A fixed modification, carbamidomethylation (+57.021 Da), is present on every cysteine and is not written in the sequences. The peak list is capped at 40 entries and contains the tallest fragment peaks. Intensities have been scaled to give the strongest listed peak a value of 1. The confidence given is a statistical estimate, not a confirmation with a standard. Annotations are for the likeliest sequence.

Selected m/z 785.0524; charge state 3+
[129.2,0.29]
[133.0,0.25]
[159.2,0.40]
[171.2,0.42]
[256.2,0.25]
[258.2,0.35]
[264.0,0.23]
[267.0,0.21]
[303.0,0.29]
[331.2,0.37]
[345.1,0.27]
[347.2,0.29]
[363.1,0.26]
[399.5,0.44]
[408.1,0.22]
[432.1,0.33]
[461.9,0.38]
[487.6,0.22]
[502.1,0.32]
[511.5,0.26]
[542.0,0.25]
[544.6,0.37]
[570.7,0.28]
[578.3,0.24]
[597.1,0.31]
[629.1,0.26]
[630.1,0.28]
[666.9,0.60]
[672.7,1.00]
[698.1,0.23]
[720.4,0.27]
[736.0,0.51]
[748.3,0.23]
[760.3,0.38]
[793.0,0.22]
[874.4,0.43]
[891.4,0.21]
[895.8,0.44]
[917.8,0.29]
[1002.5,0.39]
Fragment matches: 303.0 -> y2 +RK | 544.6 -> y4 +QL | 672.7 -> y5 +Q | 1002.5 -> y8 +GCI | 502.1 -> y8(2+) | 666.9 -> y11(2+) +CAV | 760.3 -> y12(2+) +W | 891.4 -> y14(2+) +FD | 171.2 -> b2 +IG | 258.2 -> b3 +S | 345.1 -> b4 +S | 720.4 -> b7 +VEF | 511.5 -> b9(2+) +DW | 129.2 -> y1-H2O | 159.2 -> imm(W)
Best match: IGSSVEFDWCAVGCIQQLRK
Match probability: 99%
Precursor error: -0.0 ppm
Share of listed intensity explained: 44%

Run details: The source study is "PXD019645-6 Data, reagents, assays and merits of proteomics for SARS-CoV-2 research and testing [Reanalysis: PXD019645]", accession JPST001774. Protease for the digest: trypsin. Instrument | Orbitrap Fusion Lumos. Low-resolution MS/MS; allow 0.5 m/z on fragment masses.